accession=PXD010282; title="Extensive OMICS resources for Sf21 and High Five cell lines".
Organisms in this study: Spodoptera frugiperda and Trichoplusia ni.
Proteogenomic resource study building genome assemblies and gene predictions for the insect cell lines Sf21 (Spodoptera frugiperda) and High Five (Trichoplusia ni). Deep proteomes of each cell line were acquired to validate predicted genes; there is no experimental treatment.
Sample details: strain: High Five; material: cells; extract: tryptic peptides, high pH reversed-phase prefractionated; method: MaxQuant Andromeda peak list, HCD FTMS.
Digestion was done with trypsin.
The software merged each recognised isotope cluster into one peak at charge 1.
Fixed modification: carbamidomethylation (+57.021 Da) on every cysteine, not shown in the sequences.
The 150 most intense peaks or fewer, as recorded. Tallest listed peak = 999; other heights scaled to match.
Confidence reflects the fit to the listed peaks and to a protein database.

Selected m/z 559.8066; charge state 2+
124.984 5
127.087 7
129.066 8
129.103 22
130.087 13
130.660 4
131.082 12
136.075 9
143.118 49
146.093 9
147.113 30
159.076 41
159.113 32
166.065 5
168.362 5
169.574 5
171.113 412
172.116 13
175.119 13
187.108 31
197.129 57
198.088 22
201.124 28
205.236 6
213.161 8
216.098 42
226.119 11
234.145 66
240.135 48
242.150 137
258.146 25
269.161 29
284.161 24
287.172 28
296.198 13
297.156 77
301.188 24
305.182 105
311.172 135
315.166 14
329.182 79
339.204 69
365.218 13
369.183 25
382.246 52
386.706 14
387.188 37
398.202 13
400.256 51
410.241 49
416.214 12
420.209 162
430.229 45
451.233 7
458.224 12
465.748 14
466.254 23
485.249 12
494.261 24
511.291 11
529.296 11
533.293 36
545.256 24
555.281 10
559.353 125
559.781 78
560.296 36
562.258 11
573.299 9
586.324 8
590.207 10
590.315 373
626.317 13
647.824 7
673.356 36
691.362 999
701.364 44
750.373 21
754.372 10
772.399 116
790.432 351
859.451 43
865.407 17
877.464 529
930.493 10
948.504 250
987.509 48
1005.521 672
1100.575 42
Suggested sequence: LGASVTGIDASK
Confidence in the match: confident
Mods: none; Elemental formula: C47H83N13O18; Monoisotopic mass: 1117.5979 Da; Intensity explained: 82%; Backbone bonds with an ion: 11 of 11; Measured neutral mass: 1117.599 Da; Residues whose order the peaks leave open: none
What each peak is: 147.113: y1; 234.145: y2; 305.182: y3; 420.209: y4; 533.293: y5; 590.315: y6; 691.362: y7; 790.432: y8; 877.464: y9; 948.504: y10; 1005.521: y11; 171.113: b2; 242.150: b3; 329.182: b4; 529.296: b6; 586.324: b7; 129.103: y1-H2O; 130.087: y1-NH3; 287.172: y3-H2O; 673.356: y7-H2O; 859.451: y9-H2O; 430.229: y9-H2O^2; 930.493: y10-H2O; 465.748: y10-H2O^2; 987.509: y11-H2O; 494.261: y11-H2O^2; 311.172: b4-H2O; 410.241: b5-H2O; 511.291: b6-H2O; 143.118: a2; 301.188: a4; 129.066: int. GA; 131.082: int. AS-CO; 159.076: int. AS; 159.113: int. SV-CO; 187.108: int. SV; 198.088: int. GAS-H2O; 201.124: int. VT; 216.098: int. GAS; 240.135: int. ASV-H2O; 258.146: int. ASV; 315.166: int. GASV; 387.188: int. TGID; 172.116: b2 13C